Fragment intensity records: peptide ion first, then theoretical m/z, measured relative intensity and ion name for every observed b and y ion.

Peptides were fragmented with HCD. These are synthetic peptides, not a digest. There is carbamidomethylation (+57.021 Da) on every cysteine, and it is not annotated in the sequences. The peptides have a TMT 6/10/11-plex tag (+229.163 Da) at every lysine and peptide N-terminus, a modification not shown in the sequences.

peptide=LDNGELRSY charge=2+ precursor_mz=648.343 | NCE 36
{182.081, 160} = y1,
{269.113, 140} = y2,
{343.254, 140} = b1,
{425.214, 40} = y3,
{458.281, 450} = b2,
{514.290, 230} = b7(2+),
{538.298, 470} = y4,
{557.806, 200} = b8(2+),
{572.324, 110} = b3,
{629.346, 250} = b4,
{724.362, 70} = y6,
{758.388, 1000} = b5,
{838.405, 710} = y7,
{871.472, 230} = b6,
{953.432, 250} = y8

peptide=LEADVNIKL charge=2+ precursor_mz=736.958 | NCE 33
{343.254, 550} = b1,
{472.297, 550} = b2,
{489.360, 540} = y2,
{543.334, 200} = b3,
{602.444, 190} = y3,
{658.361, 970} = b4,
{671.411, 1000} = b8(2+),
{716.487, 280} = y4,
{757.429, 240} = b5,
{815.555, 550} = y5,
{871.472, 330} = b6,
{930.582, 150} = y6,
{984.556, 240} = b7,
{1001.619, 280} = y7,
{1130.662, 310} = y8

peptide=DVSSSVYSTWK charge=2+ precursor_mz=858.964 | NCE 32
{345.197, 1000} = b1,
{376.276, 820} = y1,
{444.266, 510} = b2,
{531.298, 380} = b3,
{562.355, 620} = y2,
{618.330, 280} = b4,
{663.403, 390} = y3,
{705.362, 550} = b5,
{750.435, 640} = y4,
{804.430, 690} = b6,
{913.498, 730} = y5,
{967.493, 540} = b7,
{1012.567, 250} = y6,
{1054.525, 350} = b8,
{1099.599, 290} = y7,
{1155.573, 180} = b9,
{1186.631, 290} = y8,
{1273.663, 550} = y9,
{1341.652, 100} = b10,
{1372.731, 300} = y10

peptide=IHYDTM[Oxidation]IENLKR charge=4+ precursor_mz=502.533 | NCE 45
{175.119, 260} = y1,
{240.660, 180} = b2(2+),
{266.692, 20} = y2(2+),
{322.192, 30} = b3(2+),
{323.234, 20} = y3(2+),
{343.254, 1000} = b1,
{379.705, 250} = b4(2+),
{380.256, 110} = y4(2+),
{430.229, 40} = b5(2+),
{444.777, 80} = y5(2+),
{480.313, 700} = b2,
{501.319, 110} = y6(2+),
{643.377, 30} = b3,
{758.403, 60} = b4,
{759.504, 20} = y4,
{859.451, 10} = b5,
{888.546, 40} = y5,
{1001.630, 20} = y6

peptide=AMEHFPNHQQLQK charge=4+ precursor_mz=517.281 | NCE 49
{301.207, 530} = b1,
{349.678, 330} = b4(2+),
{376.276, 450} = y1,
{423.212, 60} = b5(2+),
{432.248, 490} = b2,
{471.739, 10} = b6(2+),
{504.334, 270} = y2,
{528.760, 30} = b7(2+),
{561.290, 1000} = b3,
{617.418, 120} = y3,
{698.349, 220} = b4,
{745.477, 50} = y4,
{845.418, 70} = b5,
{873.536, 20} = y5,
{1056.513, 20} = b7

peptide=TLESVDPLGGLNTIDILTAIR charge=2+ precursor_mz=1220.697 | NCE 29
{175.119, 60} = y1,
{331.218, 50} = b1,
{359.240, 20} = y3,
{444.302, 50} = b2,
{460.288, 20} = y4,
{573.345, 170} = b3,
{660.377, 100} = b4,
{686.456, 210} = y6,
{759.445, 140} = b5,
{801.483, 40} = y7,
{874.472, 1000} = b6,
{914.567, 10} = y8,
{971.525, 10} = b7,
{1015.615, 20} = y9,
{1084.609, 70} = b8,
{1129.658, 40} = y10,
{1141.630, 40} = b9,
{1242.742, 20} = y11,
{1299.763, 50} = y12,
{1311.736, 40} = b11,
{1356.785, 100} = y13,
{1425.779, 20} = b12,
{1469.869, 20} = y14,
{1526.826, 10} = b13,
{1566.921, 860} = y15,
{1639.910, 20} = b14,
{1681.948, 140} = y16,
{1754.937, 90} = b15,
{1781.017, 30} = y17,
{1868.049, 80} = y18,
{1997.091, 20} = y19

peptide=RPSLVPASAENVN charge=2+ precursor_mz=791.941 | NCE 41
{133.061, 260} = y1,
{232.129, 130} = y2,
{346.172, 10} = y3,
{386.271, 390} = b1,
{440.284, 370} = b6(2+),
{475.803, 470} = b7(2+),
{519.319, 920} = b8(2+),
{554.837, 650} = b9(2+),
{570.356, 40} = b3,
{619.359, 1000} = b10(2+),
{676.380, 520} = b11(2+),
{683.440, 270} = b4,
{725.914, 20} = b12(2+),
{782.509, 540} = b5,
{801.374, 10} = y8,
{879.561, 10} = b6,
{950.598, 90} = b7,
{1037.630, 110} = b8,
{1108.668, 80} = b9,
{1237.710, 110} = b10,
{1351.753, 70} = b11

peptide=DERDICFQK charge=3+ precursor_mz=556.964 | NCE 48
{315.674, 212} = b3(2+),
{345.197, 1000} = b1,
{373.188, 667} = b4(2+),
{376.276, 894} = y1,
{429.730, 45} = b5(2+),
{474.240, 379} = b2,
{504.334, 515} = y2,
{509.745, 136} = b6(2+),
{583.279, 76} = b7(2+),
{598.326, 45} = y7(2+),
{630.341, 45} = b3,
{647.308, 61} = b8(2+),
{651.403, 318} = y3,
{662.848, 182} = y8(2+),
{745.368, 91} = b4,
{811.433, 167} = y4,
{858.452, 45} = b5,
{924.517, 61} = y5

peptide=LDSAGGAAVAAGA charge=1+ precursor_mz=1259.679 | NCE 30
{616.350, 140} = b4,
{673.372, 130} = b5,
{730.393, 220} = b6,
{801.430, 550} = b7,
{872.468, 1000} = b8,
{971.536, 820} = b9,
{1042.573, 560} = b10,
{1113.610, 310} = b11,
{1170.632, 90} = b12

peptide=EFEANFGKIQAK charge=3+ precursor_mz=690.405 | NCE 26
{288.189, 60} = y3(2+),
{359.213, 230} = b1,
{376.276, 690} = y1,
{447.313, 660} = y2,
{506.281, 70} = b2,
{523.360, 60} = y5(2+),
{551.871, 80} = y6(2+),
{575.371, 1000} = y3,
{625.405, 80} = y7(2+),
{635.324, 140} = b3,
{682.427, 150} = y8(2+),
{688.456, 390} = y4,
{706.361, 90} = b4,
{717.945, 300} = y9(2+),
{747.922, 820} = b9(2+),
{782.467, 110} = y10(2+),
{811.951, 400} = b10(2+),
{820.404, 80} = b5,
{847.469, 250} = b11(2+),
{856.001, 250} = y11(2+),
{1381.752, 60} = b8

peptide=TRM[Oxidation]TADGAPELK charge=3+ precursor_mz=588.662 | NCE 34
{244.163, 44} = b2(2+),
{309.705, 11} = y3(2+),
{317.681, 22} = b3(2+),
{358.231, 1000} = y4(2+),
{368.205, 11} = b4(2+),
{376.276, 344} = y1,
{393.750, 33} = y5(2+),
{403.723, 22} = b5(2+),
{461.237, 622} = b6(2+),
{479.774, 89} = y7(2+),
{487.319, 11} = b2,
{489.360, 478} = y2,
{489.747, 111} = b7(2+),
{525.266, 344} = b8(2+),
{573.792, 33} = b9(2+),
{618.402, 244} = y3,
{638.314, 89} = b10(2+),
{694.856, 22} = b11(2+),
{715.455, 522} = y4,
{786.492, 33} = y5,
{806.439, 11} = b5,
{843.514, 333} = y6,
{921.466, 22} = b6,
{958.541, 44} = y7,
{978.488, 11} = b7,
{1029.578, 22} = y8,
{1049.525, 56} = b8,
{1130.625, 11} = y9

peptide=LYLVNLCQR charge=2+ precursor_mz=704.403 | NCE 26
{175.119, 500} = y1,
{303.178, 143} = y2,
{343.254, 1000} = b1,
{463.208, 71} = y3,
{506.318, 500} = b2,
{576.292, 71} = y4,
{619.402, 571} = b3,
{690.335, 214} = y5

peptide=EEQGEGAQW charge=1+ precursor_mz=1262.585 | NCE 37
{333.156, 60} = y2,
{359.213, 700} = b1,
{488.255, 910} = b2,
{616.314, 670} = b3,
{673.335, 590} = b4,
{802.378, 810} = b5,
{859.399, 1000} = b6,
{930.437, 400} = b7,
{1058.495, 150} = b8

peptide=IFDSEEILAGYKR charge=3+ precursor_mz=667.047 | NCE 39
{175.119, 780} = y1,
{266.692, 30} = y2(2+),
{343.254, 940} = b1,
{348.224, 60} = y3(2+),
{376.734, 140} = y4(2+),
{412.253, 200} = y5(2+),
{468.795, 180} = y6(2+),
{490.323, 220} = b2,
{525.337, 500} = y7(2+),
{532.377, 60} = y2,
{589.858, 240} = y8(2+),
{605.350, 1000} = b3,
{654.380, 70} = y9(2+),
{692.382, 270} = b4,
{695.440, 50} = y3,
{697.896, 670} = y10(2+),
{752.462, 300} = y4,
{755.409, 110} = y11(2+),
{821.424, 500} = b5,
{823.499, 380} = y5,
{828.943, 420} = y12(2+),
{913.011, 240} = b12(2+),
{936.583, 280} = y6,
{950.467, 860} = b6,
{1049.667, 80} = y7,
{1063.551, 230} = b7,
{1176.635, 60} = b8,
{1178.709, 80} = y8,
{1247.672, 20} = b9,
{1307.752, 20} = y9,
{1394.784, 30} = y10